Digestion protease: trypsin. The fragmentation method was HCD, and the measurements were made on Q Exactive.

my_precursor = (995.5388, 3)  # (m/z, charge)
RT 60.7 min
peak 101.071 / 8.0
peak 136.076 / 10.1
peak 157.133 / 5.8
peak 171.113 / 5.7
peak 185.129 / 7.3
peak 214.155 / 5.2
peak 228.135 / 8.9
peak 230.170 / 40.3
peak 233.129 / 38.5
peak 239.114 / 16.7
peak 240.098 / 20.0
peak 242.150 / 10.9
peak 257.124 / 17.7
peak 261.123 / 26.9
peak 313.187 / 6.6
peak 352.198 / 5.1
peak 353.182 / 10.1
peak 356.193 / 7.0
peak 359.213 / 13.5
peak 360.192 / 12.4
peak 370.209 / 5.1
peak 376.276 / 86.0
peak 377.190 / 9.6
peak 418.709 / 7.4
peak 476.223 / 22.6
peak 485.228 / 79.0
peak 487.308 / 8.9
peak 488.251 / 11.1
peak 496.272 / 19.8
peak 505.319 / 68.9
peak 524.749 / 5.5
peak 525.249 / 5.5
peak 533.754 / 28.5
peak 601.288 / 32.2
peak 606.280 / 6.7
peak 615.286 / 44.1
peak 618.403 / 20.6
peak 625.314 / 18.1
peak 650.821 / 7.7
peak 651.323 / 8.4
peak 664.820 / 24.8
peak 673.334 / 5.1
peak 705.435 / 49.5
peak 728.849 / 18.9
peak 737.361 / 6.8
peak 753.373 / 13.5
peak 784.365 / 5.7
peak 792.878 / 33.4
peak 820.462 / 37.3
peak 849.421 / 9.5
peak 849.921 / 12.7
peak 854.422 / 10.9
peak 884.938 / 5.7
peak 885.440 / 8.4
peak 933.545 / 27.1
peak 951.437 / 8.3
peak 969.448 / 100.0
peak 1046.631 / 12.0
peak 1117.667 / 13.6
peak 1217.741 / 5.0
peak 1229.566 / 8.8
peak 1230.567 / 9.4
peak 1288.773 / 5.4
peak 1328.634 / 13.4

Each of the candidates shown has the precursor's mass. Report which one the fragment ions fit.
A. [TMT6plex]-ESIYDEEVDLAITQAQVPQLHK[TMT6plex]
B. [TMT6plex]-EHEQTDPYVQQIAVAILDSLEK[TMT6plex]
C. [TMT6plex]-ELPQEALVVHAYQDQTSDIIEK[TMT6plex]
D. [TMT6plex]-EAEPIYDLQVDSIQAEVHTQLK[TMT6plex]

Which one? B, [TMT6plex]-EHEQTDPYVQQIAVAILDSLEK[TMT6plex]. A count of matched b and y ions gives 2 for A, 25 for B, 5 for C and 2 for D.

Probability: 0.99
Peak labels: imm Q (101.071); imm Y (136.076); int IA-CO (157.133); int AV (171.113); int IA (185.129); int QI-CO (214.155); int VQ (228.135); cleaved tag (230.170); int PY-CO (233.129); int QI (242.150); int QQ (257.124); int PY (261.123); int QIA (313.187); int VQQ (356.193); b1 (359.213); int PYV (360.192); int QQI (370.209); y1 (376.276); b4(2+) (377.190); b5-H2O(2+) (418.709); b6-H2O(2+) (476.223); b6(2+) (485.228); y2-H2O (487.308); int PYVQ (488.251); b2 (496.272); y2 (505.319); b7-H2O(2+) (524.749); b7-H2O(2+)+i (525.249); b7(2+) (533.754); b8-H2O(2+) (606.280); b8(2+) (615.286); y3 (618.403); b3 (625.314); b9(2+) (664.820); y4 (705.435); b10(2+) (728.849); b4 (753.373); b11-NH3(2+) (784.365); b11(2+) (792.878); y5 (820.462); b12(2+) (849.421); b12(2+)+i (849.921); b5 (854.422); b13(2+) (884.938); b13(2+)+i (885.440); y6 (933.545); b6-H2O (951.437); b6 (969.448); y7 (1046.631); y8 (1117.667); b8 (1229.566); b8+i (1230.567); b9 (1328.634)